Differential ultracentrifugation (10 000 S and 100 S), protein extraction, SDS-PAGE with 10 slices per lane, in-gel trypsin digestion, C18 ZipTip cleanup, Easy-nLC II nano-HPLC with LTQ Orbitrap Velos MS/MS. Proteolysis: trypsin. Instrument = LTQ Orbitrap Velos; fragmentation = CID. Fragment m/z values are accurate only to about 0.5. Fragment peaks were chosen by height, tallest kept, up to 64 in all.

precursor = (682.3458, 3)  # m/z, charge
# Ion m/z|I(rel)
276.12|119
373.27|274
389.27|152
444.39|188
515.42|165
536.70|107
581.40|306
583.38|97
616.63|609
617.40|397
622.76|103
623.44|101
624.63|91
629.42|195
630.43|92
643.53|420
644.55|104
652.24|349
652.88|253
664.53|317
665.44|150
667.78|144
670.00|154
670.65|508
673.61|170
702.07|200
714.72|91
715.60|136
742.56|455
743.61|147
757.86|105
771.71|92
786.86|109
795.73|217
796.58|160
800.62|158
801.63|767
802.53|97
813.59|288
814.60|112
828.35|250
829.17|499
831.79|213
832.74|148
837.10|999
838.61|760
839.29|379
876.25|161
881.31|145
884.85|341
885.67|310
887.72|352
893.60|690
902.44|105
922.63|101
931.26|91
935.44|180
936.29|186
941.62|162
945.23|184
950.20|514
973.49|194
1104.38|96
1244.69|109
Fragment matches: y3+ (373.27), y4+ (444.39), y5+ (515.42), y6+ (643.53), y7+ (742.56), y8+ (813.59), y10+ (941.62), y16++ (839.29), y17++ (887.72), y18++ (945.23), b6+ (629.42), b8+ (902.44), b9+ (973.49), b10+ (1104.38), b11++ (581.40), b12++ (616.63), b13++ (652.24), b14++ (702.07), b16++ (801.63), b17++ (837.10), b18++ (893.60), b19++ (950.20), b6+ 13C (630.43), y6+ 13C (644.55), y7+ 13C (743.61), y8+ 13C (814.60)
What it could be:
- GVDPMEC[+71.0371]VAMGAAVQAAIIK, probability 0.99
Modifications: propionamide on C7
Molecular formula: C87H149N23O27S3
Explained intensity: 53%
Cleavages seen: 16 of 19
Observed mass: 2044.016 Da
Stretches of unproven order: G1-V2, M5-E6, C7-V8